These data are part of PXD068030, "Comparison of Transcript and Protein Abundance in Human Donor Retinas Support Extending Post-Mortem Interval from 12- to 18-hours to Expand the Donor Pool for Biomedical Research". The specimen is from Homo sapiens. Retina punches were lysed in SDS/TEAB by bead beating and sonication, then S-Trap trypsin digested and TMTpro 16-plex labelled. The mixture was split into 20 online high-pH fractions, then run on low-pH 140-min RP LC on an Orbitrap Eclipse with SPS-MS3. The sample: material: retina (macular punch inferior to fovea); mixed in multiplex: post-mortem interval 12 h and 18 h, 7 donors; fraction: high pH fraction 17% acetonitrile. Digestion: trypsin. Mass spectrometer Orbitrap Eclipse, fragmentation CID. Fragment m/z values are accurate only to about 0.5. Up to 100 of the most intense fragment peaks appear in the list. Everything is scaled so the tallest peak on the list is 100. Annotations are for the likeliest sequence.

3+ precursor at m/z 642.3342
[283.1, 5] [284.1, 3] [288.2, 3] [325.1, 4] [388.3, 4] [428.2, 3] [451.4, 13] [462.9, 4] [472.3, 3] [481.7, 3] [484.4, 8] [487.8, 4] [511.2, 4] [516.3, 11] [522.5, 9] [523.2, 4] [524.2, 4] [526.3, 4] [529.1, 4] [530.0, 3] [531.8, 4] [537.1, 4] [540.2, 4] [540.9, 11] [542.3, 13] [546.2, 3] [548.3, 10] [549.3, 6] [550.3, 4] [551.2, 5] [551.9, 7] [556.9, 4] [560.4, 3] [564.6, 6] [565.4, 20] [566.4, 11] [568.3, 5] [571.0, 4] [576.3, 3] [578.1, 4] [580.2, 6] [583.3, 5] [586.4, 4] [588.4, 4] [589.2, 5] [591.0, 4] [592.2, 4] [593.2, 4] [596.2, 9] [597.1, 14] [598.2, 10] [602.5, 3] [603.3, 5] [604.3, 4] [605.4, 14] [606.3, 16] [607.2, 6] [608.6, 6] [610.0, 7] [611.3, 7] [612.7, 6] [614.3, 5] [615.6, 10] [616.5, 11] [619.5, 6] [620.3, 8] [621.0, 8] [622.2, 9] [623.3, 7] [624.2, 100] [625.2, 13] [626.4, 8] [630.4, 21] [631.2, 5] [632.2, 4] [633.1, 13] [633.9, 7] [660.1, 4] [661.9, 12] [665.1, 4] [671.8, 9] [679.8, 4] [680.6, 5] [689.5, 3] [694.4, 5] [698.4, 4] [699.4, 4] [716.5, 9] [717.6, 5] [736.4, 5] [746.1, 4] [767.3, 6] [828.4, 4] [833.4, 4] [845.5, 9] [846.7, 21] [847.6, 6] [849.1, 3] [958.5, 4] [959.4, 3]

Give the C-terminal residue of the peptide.
Lysine (K)

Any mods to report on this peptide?
Yes, record oxidation on M5 and a TMTpro tag on K14.

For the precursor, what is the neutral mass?
By the relation M = (m/z − 1.00728) × 3, M is 1923.981 Da.

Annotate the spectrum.
565.4 (y2) | 605.4 (y8(2+)) | 451.4 (y1) | 661.9 (y9(2+)) | 540.9 (y7(2+)) | 616.5 (b11(2+)) | 548.3 (y2-17) | 845.5 (b7) | 716.5 (b6) | 671.8 (b12-18(2+)) | 484.4 (y6(2+)) | 717.6 (b6 iso1) | 694.4 (y3) | 603.3 (b5) | 958.5 (b8)

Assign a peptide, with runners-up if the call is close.
LDNLM[+15.9949]LELDGTENK[+304.2071]
Confidence in the match: 0.99